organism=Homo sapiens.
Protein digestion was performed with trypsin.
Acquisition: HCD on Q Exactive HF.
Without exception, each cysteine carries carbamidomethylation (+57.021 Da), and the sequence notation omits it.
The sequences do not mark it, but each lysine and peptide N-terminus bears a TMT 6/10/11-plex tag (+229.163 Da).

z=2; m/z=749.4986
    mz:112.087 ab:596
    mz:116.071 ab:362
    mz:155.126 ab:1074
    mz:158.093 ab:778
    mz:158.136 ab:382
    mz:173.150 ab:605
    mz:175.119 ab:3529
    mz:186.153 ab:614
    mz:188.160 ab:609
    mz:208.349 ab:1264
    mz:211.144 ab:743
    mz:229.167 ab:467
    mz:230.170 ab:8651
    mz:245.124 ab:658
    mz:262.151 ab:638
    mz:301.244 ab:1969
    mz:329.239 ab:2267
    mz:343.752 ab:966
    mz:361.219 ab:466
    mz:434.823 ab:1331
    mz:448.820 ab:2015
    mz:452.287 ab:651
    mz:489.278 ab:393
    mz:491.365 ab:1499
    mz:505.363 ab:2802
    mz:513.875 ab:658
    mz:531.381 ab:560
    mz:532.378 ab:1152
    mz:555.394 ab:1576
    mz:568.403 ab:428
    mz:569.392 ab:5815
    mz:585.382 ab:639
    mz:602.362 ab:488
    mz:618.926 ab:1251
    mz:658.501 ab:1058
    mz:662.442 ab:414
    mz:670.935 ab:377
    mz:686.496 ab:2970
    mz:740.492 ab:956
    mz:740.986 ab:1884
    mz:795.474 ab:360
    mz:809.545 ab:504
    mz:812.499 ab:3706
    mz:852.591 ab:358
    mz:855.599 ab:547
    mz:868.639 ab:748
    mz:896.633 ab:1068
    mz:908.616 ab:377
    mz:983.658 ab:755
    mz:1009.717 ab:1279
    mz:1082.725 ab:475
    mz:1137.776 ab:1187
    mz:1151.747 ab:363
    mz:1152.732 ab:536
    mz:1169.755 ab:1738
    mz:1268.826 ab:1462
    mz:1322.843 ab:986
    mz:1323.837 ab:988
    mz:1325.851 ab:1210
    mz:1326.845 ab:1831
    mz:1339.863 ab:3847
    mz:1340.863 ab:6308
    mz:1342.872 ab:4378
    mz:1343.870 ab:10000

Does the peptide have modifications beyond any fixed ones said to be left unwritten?
No, there is none to report.

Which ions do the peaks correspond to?
175.119 (y1 +R), 262.151 (y2 +S), 361.219 (y3 +V), 489.278 (y4 +Q), 602.362 (y5 +L), 812.499 (y7 +PL), 1169.755 (y8 +K), 585.382 (y8++), 329.239 (b1 +V), 686.496 (b2 +K), 896.633 (b4 +PL), 448.820 (b4++), 1009.717 (b5 +L), 505.363 (b5++), 1137.776 (b6 +Q), 569.392 (b6++), 618.926 (b7++ +V), 662.442 (b8++ +S), 158.093 (y1-NH3), 245.124 (y2-NH3), 795.474 (y7-NH3), 1151.747 (y8-H2O), 1152.732 (y8-NH3), 301.244 (a1), 658.501 (a2), 868.639 (a4), 740.492 (prec-H2O++), 740.986 (prec-NH3++), 211.144 (internal PL), 452.287 (internal PLLQ), 568.403 (internal KPL), 112.087 (imm R-NH3), 230.170 (intact tag)

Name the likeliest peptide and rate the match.
VKPLLQVSR (confidence 99%)

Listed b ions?
b1, b2, b4, b5, b6, b7 and b8.

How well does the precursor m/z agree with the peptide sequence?
Error +1.2 ppm vs. calculated m/z 749.4977.